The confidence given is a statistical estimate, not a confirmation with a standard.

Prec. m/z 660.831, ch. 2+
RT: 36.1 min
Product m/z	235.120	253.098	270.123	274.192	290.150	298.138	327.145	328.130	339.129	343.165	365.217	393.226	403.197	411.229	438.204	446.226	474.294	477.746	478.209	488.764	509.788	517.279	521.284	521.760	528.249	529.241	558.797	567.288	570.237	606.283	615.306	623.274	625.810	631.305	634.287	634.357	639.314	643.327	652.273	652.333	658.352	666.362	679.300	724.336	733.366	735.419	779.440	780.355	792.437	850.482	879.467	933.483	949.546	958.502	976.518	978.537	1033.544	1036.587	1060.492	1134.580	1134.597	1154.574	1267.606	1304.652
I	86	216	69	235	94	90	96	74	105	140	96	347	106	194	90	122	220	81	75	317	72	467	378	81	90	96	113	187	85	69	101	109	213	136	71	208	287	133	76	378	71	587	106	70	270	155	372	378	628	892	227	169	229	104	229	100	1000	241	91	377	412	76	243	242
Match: WTGPSGTLQAFR, probability 0.90
Modified residues: none
Molecular formula: C60H89N17O17
Protein: Cell wall hydrolase family protein (CCNA_02965, A0A0H3CB37)
Species: Caulobacter vibrioides
Assignments: [(393.226, "y3"), (521.284, "y4"), (634.357, "y5"), (735.419, "y6"), (792.437, "y7"), (879.467, "y8"), (976.518, "y9"), (488.764, "y9²⁺"), (1033.544, "y10"), (517.279, "y10²⁺"), (1134.597, "y11"), (529.241, "b5"), (958.502, "y9-H2O"), (558.797, "y11-H2O²⁺"), (270.123, "b2-H2O"), (327.145, "b3-H2O"), (652.333, "p-NH3²⁺")]

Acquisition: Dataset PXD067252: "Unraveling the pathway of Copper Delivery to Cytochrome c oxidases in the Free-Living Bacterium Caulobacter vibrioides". Sample species: Caulobacter vibrioides NA1000. Washed cell pellets lysed by pressure disruption with 0.01% SDS; FASP with DTT/iodoacetamide and overnight trypsin digestion; nanoElute C18 25 cm nano-LC coupled to timsTOF Pro, DDA-PASEF, Mascot search. Recorded for this sample: strain: NA1000; material: whole cells. Proteins were cut into peptides with trypsin. Acquired on timsTOF Pro.